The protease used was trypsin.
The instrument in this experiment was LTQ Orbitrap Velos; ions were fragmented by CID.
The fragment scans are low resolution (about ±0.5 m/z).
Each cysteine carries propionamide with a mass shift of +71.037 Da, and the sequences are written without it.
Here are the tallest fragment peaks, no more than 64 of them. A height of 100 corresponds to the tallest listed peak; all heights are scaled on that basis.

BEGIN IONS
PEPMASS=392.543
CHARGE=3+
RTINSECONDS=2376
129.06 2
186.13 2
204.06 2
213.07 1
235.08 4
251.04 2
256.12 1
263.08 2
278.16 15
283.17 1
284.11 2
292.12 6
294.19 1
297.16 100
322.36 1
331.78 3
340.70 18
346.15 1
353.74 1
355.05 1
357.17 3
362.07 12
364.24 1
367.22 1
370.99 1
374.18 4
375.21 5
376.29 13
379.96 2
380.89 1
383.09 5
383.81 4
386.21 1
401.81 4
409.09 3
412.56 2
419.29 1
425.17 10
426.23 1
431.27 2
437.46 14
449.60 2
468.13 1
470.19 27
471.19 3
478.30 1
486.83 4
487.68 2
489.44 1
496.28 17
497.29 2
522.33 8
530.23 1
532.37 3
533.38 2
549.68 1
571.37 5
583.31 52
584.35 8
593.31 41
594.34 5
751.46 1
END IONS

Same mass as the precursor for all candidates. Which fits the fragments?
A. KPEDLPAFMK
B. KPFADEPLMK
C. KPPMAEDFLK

A, peptide KPEDLPAFMK. Series b and y, matched ions: 15 for A, 3 for B and 4 for C.

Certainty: near certain, 99%
Peak annotations: 278.16 (y2), 292.12 (b5++), 297.16 (y5++), 331.78 (b6-H2O++), 340.70 (b6++), 376.29 (b7++), 425.17 (y3), 426.23 (y3 isotope), 470.19 (b4), 471.19 (b4 isotope), 496.28 (y4), 497.29 (y4 isotope), 583.31 (b5), 584.35 (b5 isotope), 593.31 (y5), 594.34 (y5 isotope)